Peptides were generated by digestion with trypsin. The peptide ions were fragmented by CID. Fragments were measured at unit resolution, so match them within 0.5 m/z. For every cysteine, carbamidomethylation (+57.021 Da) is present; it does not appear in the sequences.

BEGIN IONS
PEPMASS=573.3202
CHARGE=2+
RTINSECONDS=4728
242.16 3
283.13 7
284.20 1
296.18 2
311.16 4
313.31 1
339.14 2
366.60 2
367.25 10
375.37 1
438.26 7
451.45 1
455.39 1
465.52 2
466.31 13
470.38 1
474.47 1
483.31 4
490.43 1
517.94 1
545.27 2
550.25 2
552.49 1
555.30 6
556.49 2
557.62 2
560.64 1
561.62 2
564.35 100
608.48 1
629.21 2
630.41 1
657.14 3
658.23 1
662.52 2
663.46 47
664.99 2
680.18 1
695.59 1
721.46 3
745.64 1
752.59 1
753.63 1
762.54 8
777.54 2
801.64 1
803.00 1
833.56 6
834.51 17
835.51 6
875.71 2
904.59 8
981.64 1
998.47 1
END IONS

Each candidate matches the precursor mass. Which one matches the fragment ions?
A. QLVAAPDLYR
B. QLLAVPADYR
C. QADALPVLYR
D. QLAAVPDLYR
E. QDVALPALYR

The answer is QLAAVPDLYR, option D. The number of matched b and y ions is 7 for A, 3 for B, 3 for C, 9 for D and 4 for E.

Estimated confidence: confident
Marked peaks: 242.16 [b2], 296.18 [b3-NH3], 367.25 [b4-NH3], 466.31 [b5-NH3], 483.31 [b5], 564.35 [precursor-H2O²⁺], 663.46 [y5], 762.54 [y6], 833.56 [y7], 904.59 [y8]